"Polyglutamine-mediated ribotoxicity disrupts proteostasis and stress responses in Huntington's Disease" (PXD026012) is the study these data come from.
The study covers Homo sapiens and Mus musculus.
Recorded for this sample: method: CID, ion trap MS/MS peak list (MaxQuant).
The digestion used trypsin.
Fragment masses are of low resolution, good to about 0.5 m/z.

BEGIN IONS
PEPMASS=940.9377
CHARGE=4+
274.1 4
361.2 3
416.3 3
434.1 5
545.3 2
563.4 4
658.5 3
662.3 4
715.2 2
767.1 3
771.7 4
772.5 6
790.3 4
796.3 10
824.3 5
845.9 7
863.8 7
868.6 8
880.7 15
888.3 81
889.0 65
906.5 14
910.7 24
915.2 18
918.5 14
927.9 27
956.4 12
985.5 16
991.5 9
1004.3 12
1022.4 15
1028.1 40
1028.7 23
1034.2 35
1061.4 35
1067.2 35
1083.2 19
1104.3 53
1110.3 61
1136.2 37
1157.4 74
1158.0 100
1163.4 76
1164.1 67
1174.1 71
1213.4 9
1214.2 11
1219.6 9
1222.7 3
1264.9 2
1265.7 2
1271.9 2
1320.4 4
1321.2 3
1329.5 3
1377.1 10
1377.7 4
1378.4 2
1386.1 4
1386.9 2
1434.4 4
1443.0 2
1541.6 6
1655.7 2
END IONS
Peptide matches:
1. (+57.02)-EILGTAQSVGC(+57.02)NVDGRHPHDIIDDINSGAVEC(+57.02)PAS	0.40
2. E(+57.02)ILGTAQSVGC(+57.02)NVDGRHPHDIIDDINSGAVEC(+57.02)PAS	0.10
3. EILGTAQSVGC(+57.02)NVDGRH(+57.02)PHDIIDDINSGAVEC(+57.02)PAS	0.05
4. EILGTAQSVGC(+57.02)NVDGRHPH(+57.02)DIIDDINSGAVEC(+57.02)PAS	0.05
The doubt is over which residue is modified.
Precursor neutral mass: 3759.722 Da
Fragment annotation for the leading candidate:
274.1 y3 +PAS
434.1 y4 +C(+57.02)
563.4 y5 +E
662.3 y6 +V
790.3 y8 +GA
991.5 y10 +NS
1104.3 y11 +I
1219.6 y12 +D
956.4 b9
1386.9 b13
1158.0 b21 2+
1214.2 b22 2+ +I
1271.9 b23 2+ +D
1329.5 b24 2+ +D
1443.0 b26 2+ +IN
1034.2 b29 3+ +SGA
1067.2 b30 3+ +V
1110.3 b31 3+ +E
1163.4 b32 3+ +C(+57.02)
416.3 y4-H2O
715.2 y7-H2O
1004.3 b28-H2O 3+
1377.1 b25-H2O 2+ or b25-NH3 2+